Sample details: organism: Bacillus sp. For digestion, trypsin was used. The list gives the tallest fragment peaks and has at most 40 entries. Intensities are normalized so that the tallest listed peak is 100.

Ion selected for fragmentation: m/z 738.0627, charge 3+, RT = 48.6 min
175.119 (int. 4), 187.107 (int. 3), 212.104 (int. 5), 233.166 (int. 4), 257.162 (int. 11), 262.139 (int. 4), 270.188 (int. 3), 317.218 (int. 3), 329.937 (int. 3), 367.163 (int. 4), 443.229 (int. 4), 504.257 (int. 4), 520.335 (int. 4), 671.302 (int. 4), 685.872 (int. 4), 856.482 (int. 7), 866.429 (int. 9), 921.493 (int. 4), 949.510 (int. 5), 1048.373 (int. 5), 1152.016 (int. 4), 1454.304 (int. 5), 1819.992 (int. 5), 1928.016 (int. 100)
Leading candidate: GGGISETFTVRKISYGVGVER
Assignment confidence: 60%
Other candidates: none close
Neutral mass: 2211.166 Da
Peak annotations: y1 175.119, y8 866.429, y15(2+) 856.482, y17 1928.016, y4-NH3 443.229